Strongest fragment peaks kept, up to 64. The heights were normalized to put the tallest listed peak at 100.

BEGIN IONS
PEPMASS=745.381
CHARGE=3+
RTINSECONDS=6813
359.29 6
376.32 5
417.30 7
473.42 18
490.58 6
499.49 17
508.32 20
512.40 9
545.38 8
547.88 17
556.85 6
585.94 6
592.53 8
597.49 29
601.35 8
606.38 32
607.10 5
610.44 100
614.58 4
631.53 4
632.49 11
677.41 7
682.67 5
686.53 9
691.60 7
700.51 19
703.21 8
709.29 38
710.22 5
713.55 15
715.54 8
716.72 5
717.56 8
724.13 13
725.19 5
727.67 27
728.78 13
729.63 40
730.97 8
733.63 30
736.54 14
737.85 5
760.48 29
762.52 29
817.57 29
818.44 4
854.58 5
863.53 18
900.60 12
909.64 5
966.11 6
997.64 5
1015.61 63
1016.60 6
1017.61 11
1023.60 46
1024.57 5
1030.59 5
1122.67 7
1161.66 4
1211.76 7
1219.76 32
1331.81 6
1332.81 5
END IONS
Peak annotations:
417.30,y(3)
762.52,y(6)
863.53,y(7)
1023.60,y(8)
512.40,y(8)^2
1122.67,y(9)
1219.76,y(10)
610.44,y(10)^2
709.29,y(12)^2
545.38,b(3)
632.49,b(4)
760.48,b(5)
817.57,b(6)
1015.61,b(8)
508.32,b(8)^2
556.85,b(9)^2
1211.76,b(10)
606.38,b(10)^2
686.53,b(11)^2
909.64,b(15)^2
966.11,b(16)^2
1030.59,b(17)^2
700.51,y(12)-18^2
997.64,b(8)-18
547.88,b(9)-18^2
597.49,b(10)-18^2
677.41,b(11)-18^2
900.60,b(15)-18^2
818.44,b(6) M+1
1016.60,b(8) M+1
1024.57,y(8) M+1
Assignment: (tmt)-TVDSQGPTPVC(cam)TPTFLER
Reliability: 99%
Modified residues: a TMT 6/10/11-plex tag on the N-terminus and carbamidomethylation on C11 | Elemental formula: C94[13C]4H157N24[15N]O32S | Matched intensity: 65% | Backbone bonds with an ion: 12 of 17 | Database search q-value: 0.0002 | Source protein: MKI67 FHA domain-interacting nucleolar phosphoprotein (NIFK, Q9BYG3) | Position in protein: 227-244 | Species: Homo sapiens | Order not fixed by the main ion series: T1-D3, P7-T8, P13-F15

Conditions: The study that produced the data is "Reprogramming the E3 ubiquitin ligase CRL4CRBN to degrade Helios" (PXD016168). The sample is from Homo sapiens. Cleavage enzyme: trypsin. Instrument: Orbitrap Fusion Lumos, CID. Fragment m/z values are accurate only to about 0.5.